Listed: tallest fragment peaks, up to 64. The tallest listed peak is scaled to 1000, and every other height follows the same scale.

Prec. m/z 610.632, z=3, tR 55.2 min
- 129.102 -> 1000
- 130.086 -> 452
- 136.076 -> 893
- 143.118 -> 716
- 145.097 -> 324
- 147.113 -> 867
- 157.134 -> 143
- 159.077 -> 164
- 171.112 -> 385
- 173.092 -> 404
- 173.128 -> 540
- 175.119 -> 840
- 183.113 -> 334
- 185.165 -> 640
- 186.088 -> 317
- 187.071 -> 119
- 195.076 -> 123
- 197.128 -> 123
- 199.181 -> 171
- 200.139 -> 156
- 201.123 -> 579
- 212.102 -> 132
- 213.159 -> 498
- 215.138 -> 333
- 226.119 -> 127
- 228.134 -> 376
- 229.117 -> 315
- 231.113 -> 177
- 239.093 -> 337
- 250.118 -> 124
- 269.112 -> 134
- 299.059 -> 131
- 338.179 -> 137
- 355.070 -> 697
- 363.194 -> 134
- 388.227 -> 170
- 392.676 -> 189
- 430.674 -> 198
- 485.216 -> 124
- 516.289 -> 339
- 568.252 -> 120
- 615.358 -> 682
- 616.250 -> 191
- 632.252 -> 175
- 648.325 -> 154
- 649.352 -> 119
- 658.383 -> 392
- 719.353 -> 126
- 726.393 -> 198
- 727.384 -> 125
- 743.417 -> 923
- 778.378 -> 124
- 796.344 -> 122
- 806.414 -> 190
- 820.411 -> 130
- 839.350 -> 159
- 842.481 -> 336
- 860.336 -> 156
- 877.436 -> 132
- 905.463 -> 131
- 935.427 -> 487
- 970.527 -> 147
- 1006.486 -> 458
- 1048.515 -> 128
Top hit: TVHM[Oxidation]M[Oxidation]PMQVQVQVNR
Match probability: 0.50
Other candidates: TVHM[Oxidation]MPM[Oxidation]QVQVQVNR, 0.40; TVHMM[Oxidation]PM[Oxidation]QVQVQVNR, 0.05
Precursor neutral mass: 1828.874 Da
Assignments, taking the likeliest candidate:
| m/z | ion |
|---|---|
| 743.417 | y6 |
| 175.119 | y1 |
| 615.358 | y5 |
| 201.123 | b2 |
| 173.128 | a2 |
| 516.289 | y4 |
| 842.481 | y7 |
| 183.113 | b2-H2O |
| 726.393 | y6-NH3 |
| 430.674 | b7++ |
| 632.252 | b5 |
| 388.227 | y3 |
| 860.336 | b7 |
| 970.527 | y8 |
| 338.179 | b3 |
| 727.384 | y6-NH3 isotope |
| 485.216 | b4 |
| 796.344 | b7-CH4SO |
| 568.252 | b5-CH4SO |

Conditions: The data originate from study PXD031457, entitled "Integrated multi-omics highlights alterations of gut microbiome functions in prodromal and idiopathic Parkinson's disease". Proteolysis: trypsin. The instrument used was Q Exactive HF.